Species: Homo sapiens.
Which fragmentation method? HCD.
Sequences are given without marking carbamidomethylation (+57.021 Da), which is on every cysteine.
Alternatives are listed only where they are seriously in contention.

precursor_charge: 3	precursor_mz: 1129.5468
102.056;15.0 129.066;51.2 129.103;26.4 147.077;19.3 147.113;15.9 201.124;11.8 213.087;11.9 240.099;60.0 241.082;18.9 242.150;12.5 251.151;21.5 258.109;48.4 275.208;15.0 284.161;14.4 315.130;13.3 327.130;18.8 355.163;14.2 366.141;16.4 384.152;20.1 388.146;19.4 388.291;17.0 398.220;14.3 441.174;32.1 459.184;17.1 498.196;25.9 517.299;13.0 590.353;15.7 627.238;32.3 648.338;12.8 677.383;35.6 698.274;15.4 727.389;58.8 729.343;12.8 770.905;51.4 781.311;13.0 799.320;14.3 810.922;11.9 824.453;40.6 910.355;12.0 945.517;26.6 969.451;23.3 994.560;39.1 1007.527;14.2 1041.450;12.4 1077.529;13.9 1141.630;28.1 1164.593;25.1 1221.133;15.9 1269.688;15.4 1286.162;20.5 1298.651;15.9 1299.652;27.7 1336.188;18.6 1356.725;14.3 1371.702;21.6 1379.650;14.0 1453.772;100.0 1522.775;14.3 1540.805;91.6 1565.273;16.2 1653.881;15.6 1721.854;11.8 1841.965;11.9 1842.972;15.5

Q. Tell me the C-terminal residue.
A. Lysine, written K.

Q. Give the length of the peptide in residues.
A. Number of residues: 34.

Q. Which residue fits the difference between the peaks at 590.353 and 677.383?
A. Gap of 87.030 observed, consistent with residue mass 87.032 for serine (S).

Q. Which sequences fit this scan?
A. EQSGGGEATELGQEATSTISPSGAFGLFSSDLKK
Confidence: secure, 99%

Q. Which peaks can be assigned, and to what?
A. y14 1453.77, y15 1540.81, b2-H2O 240.10, y14(2+) 727.39, y15(2+) 770.91, int GA 129.07, b2 258.11, y7 824.45, y9 994.56, y6 677.38, b7-H2O 627.24, b5-H2O 441.17, y10 1141.63, y1-H2O 129.10, b6-H2O 498.20, y23(2+) 1164.59, y27(2+) 1371.70, b4-H2O 384.15, b2-NH3 241.08, b3-H2O 327.13, y26(2+) 1336.19, b5 459.18, y3 388.29, y32(2+) 1565.27, y24(2+) 1221.13, y1 147.11, y5 590.35, y16 1653.88, y18 iso1 1842.97, b8-H2O 698.27, y12 1269.69, a1 102.06, y2 275.21, y13 1356.73, b9-H2O 799.32, y20(2+) 1007.53, int GQE 315.13, b11-H2O 1041.45, y18 1841.97, int IS 201.12

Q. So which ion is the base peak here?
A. The peak at m/z 1453.772 is assigned to y14, which represents the last 14 residues (PSGAFGLFSSDLKK), charge 1+.

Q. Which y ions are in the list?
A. y1, y2, y3, y5, y6, y7, y9, y10, y12, y13, y14, y15, y16, y18, y20, y23, y24, y26, y27 and y32.

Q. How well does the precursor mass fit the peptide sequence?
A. The error is +0.7 ppm relative to the theoretical m/z of 1129.5460.

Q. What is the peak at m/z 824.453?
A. The signal at m/z 824.453 corresponds to y7, namely the last 7 residues (FSSDLKK), charge 1+.